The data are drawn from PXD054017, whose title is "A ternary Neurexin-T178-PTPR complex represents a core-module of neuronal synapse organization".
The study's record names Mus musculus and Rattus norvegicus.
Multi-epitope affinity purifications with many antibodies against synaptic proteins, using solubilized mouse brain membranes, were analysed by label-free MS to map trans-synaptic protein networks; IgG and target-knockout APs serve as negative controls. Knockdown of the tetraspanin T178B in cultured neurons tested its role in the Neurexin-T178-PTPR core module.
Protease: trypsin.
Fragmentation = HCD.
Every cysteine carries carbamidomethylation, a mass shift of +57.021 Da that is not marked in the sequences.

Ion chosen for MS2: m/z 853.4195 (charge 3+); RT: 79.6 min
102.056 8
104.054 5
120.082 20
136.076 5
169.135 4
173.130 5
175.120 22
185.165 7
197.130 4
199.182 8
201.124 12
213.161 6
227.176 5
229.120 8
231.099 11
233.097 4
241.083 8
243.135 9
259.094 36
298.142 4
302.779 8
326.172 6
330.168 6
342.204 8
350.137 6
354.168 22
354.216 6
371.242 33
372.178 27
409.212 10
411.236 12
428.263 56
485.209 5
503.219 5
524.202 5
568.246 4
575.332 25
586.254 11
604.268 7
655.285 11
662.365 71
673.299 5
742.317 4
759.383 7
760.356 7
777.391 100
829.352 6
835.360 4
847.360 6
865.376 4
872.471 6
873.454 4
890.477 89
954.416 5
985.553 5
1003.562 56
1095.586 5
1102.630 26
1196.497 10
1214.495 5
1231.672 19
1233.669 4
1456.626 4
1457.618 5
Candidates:
- EELMTSSSFDSLEVLLDSFGPVR (confident)
Mass error: +4.3 ppm
Share of listed intensity explained: 88%
Bond coverage: 15 of 22
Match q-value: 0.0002
Observed mass: 2557.237 Da
Order not fixed by the main ion series: S6-S11, P21-V22
Matched peaks: 175.120 [y(1)+ +R], 371.242 [y(3)+ +PV], 428.263 [y(4)+ +G], 575.332 [y(5)+ +F], 662.365 [y(6)+ +S], 777.391 [y(7)+ +D], 890.477 [y(8)+ +L], 1003.562 [y(9)+ +L], 1102.630 [y(10)+ +V], 1231.672 [y(11)+ +E], 259.094 [b(2)+ +EE], 372.178 [b(3)+ +L], 503.219 [b(4)+ +M], 604.268 [b(5)+ +T], 1214.495 [b(11)+], 1456.626 [b(13)+ +LE], 354.216 [y(3)-NH3+], 411.236 [y(4)-NH3+], 759.383 [y(7)-H2O+], 872.471 [y(8)-H2O+], 873.454 [y(8)-NH3+], 985.553 [y(9)-H2O+], 241.083 [b(2)-H2O+], 354.168 [b(3)-H2O+], 485.209 [b(4)-H2O+], 586.254 [b(5)-H2O+], 847.360 [b(8)-H2O+], 102.056 [a(1)+], 231.099 [a(2)+], 169.135 [internal PV-CO], 173.130 [internal SL-CO], 185.165 [internal VL-CO], 197.130 [internal PV], 199.182 [internal LL-CO], 201.124 [internal SL], 213.161 [internal VL], 227.176 [internal LL], 229.120 [internal EV], 233.097 [internal MT], 243.135 [internal EL], 330.168 [internal SLE], 342.204 [internal LEV], 350.137 [internal SFD], 104.054 [imm. M], 120.082 [imm. F], 1457.618 [b(13)+ 13C]